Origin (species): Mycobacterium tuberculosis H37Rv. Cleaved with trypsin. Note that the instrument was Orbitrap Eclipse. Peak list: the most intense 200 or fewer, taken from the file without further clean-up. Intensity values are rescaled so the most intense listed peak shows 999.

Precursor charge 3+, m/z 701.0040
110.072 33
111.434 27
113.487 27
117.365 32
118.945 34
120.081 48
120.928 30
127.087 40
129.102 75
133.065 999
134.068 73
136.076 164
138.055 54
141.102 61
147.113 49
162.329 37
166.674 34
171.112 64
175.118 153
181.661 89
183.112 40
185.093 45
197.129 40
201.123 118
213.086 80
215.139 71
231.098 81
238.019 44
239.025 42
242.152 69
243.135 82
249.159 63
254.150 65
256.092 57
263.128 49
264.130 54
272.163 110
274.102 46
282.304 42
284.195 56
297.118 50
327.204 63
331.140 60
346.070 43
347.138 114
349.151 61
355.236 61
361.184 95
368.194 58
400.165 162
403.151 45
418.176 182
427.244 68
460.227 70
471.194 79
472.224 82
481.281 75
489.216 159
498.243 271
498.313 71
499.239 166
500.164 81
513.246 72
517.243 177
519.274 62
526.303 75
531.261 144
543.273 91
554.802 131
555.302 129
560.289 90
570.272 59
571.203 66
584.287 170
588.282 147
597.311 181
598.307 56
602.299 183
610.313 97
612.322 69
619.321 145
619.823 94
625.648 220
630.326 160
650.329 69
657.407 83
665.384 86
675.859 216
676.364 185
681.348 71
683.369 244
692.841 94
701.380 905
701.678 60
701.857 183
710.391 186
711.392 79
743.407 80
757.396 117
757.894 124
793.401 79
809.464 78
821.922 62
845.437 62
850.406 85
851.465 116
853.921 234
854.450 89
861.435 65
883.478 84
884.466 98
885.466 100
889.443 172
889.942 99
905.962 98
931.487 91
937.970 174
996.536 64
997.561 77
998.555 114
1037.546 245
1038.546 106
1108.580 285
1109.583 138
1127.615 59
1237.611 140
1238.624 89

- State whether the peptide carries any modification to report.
  No, none to report.

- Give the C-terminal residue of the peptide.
  Arginine (R)

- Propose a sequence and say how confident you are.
  GDTENAYLEAGGNVLVHADR (99%)

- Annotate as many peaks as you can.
  1108.58 -> y11 | 498.24 -> y4 | 1037.55 -> y10 | 675.86 -> y13²⁺ | 710.39 -> y6 | 676.36 -> y13²⁺+i | 597.31 -> y5 | 136.08 -> Imm-Y | 175.12 -> y1 | 619.32 -> y12²⁺ | 1237.61 -> y12 | 1109.58 -> y11+i | 554.80 -> y11²⁺ | 555.30 -> y11²⁺+i | 757.89 -> y14²⁺+i | 757.40 -> y14²⁺ | 1038.55 -> y10+i | 610.31 -> y12-H2O²⁺ | 361.18 -> y3 | 619.82 -> y12²⁺+i | 1238.62 -> y12+i | 500.16 -> b5-NH3 | 711.39 -> y6+i | 809.46 -> y7 | 571.20 -> b6-NH3 | 327.20 -> internal NVL | 519.27 -> y10²⁺ | 349.15 -> internal NAY | 256.09 -> b3-H2O | 274.10 -> b3 | 403.15 -> b4 | 110.07 -> Imm-H

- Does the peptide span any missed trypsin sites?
  Zero.